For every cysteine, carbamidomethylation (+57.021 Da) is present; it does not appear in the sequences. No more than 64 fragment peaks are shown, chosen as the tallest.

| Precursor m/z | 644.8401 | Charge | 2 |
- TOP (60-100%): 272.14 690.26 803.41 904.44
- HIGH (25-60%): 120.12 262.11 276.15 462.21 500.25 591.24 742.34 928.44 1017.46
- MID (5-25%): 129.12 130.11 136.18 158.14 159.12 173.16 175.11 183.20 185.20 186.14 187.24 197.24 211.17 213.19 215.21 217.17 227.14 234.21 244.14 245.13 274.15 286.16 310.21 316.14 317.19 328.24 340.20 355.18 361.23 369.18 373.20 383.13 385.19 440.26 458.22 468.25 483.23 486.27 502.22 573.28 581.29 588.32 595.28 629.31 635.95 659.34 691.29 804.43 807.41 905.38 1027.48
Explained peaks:
y1 +R	175.11
y2 +T	276.15
y4 +GE	462.21
y5 +E	591.24
y6 +V	690.26
y7 +L	803.41
y8 +T	904.44
y9 +L	1017.46
b2 +DG	173.16
b3 +V	272.14
b4 +L	385.19
b5 +T	486.27
y1-NH3	158.14
y5-H2O	573.28
b5-H2O	468.25
b6-H2O	581.29
a3	244.14
a5	458.22
p-H2O 2+	635.95
y6 iso1	691.29
y7 iso1	804.43
y8 iso1	905.38
Hits:
  DGVLTLVEGETR (confident)
Modifications: none | Formula: C54H93N15O21 | Theoretical neutral mass: 1287.6670 Da | Intensity explained: 55% | Cleavages seen: 9 of 11 | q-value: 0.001 | Measured neutral mass: 1287.666 Da | Stretches of unproven order: D1-G2, G9-E10

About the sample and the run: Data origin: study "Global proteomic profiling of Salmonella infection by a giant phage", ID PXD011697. The sample analysed here came from Salmonella phage SPN3US. Recorded for this sample: material: cells; medium: M9CA medium with glucose. The digestion used trypsin. Data acquired on Orbitrap Fusion Lumos. Fragment m/z values are accurate only to about 0.5.